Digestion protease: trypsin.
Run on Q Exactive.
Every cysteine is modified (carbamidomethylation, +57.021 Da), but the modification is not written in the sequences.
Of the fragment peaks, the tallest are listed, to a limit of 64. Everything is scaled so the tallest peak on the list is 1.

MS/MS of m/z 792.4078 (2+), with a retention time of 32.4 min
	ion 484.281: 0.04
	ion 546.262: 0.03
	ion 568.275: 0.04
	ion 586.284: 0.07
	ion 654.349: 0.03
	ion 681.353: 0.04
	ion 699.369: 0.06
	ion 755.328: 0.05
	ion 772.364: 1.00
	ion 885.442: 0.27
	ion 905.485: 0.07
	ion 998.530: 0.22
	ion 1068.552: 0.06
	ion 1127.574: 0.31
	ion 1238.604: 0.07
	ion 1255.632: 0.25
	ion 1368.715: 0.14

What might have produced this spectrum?
#1 SQLQELIPEQQDR - 0.99

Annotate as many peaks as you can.
484.281 LQEL internal | 546.262 y4 | 568.275 b5-18 | 586.284 b5 | 681.353 b6-18 | 699.369 b6 | 755.328 y6-17 | 772.364 y6 | 885.442 y7 | 998.530 y8 | 1127.574 y9 | 1238.604 y10-17 | 1255.632 y10 | 1368.715 y11

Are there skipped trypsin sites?
Zero missed sites.

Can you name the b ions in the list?
b5 and b6.

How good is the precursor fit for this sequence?
Theoretical m/z 792.4048; mass error +3.8 ppm.

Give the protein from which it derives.
Citrate synthase 4, mitochondrial (CSY4, P20115), residues 43 to 55; number of other genes with the same peptide: 2.